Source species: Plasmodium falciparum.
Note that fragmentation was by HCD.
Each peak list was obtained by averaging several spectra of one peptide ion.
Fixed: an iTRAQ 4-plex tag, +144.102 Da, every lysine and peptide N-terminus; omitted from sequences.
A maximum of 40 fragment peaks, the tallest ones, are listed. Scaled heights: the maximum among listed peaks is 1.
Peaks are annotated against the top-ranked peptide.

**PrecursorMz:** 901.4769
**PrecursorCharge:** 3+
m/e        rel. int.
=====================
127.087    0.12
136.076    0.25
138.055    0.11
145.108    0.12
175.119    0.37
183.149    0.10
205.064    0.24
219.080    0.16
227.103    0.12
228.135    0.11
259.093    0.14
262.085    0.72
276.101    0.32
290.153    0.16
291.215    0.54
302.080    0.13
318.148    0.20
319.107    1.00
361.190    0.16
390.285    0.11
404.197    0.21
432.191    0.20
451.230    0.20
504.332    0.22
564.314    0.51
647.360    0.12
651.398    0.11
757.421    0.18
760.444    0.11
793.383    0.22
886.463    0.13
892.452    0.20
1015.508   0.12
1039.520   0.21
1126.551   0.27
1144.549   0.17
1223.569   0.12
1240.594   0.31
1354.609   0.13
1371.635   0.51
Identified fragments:
- y1, 291.215
- y4, 647.360
- y5, 760.444
- b5, 757.421
- b6, 886.463
- b7, 1015.508
- b8, 1144.549
- whole tag, 145.108
Top hit: IEEQIEEEVVQEIVMINNQK 90%
Modifications: only the fixed ones | Elemental formula: C111[13C]6H196N28[15N]2O40S | Calculated monoisotopic mass: 2701.4088 Da | Matched intensity: 16% | Residues the ladder does not order: I1-I5, V9-M15, N17-Q19